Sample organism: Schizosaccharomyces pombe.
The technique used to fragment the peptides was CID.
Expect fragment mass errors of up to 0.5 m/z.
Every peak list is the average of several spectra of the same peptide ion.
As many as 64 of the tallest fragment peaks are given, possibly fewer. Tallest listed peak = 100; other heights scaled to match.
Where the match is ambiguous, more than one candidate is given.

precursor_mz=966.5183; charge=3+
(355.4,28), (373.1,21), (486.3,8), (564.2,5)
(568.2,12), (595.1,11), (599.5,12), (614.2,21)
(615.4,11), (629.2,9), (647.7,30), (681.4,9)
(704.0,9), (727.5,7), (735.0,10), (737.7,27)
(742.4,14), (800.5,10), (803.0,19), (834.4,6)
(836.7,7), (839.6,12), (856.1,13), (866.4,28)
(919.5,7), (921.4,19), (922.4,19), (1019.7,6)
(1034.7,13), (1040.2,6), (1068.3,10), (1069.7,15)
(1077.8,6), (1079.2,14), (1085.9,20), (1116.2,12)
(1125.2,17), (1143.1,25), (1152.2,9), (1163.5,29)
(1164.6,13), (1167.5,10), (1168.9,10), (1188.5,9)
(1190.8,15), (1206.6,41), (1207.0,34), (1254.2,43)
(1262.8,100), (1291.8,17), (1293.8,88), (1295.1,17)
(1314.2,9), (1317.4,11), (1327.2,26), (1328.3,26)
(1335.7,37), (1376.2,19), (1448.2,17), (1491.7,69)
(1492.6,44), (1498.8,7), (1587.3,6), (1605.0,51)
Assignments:
- y3, 373.1
- y4, 486.3
- y6, 614.2
- y7, 727.5
- y12, 1293.8
- y12++, 647.7
- y13++, 704.0
- y17++, 921.4
- y21++, 1152.2
- b7, 742.4
- b14, 1491.7
- b15, 1605.0
- b15++, 803.0
- b20++, 1085.9
- b23++, 1206.6
- b26++, 1376.2
- y20-H2O++, 1069.7
- b24-H2O++, 1254.2
- y16++ or b8, 839.6
- b21++ or y21-H2O++, 1143.1
- b14 isotope, 1492.6
Leading candidate: GVPIEVM(+15.99)PM(+15.99)AYASILPQLVELGAIEPK - 0.99
Mods: oxidation on M7 and oxidation on M9
Chemical formula: C132H217N29O39S2
Intensity explained: 45%
Bonds covered: 10 of 26
Protein match: Ribose-5-phosphate isomerase (rki1, Q9UTL3)
Taxon: Schizosaccharomyces pombe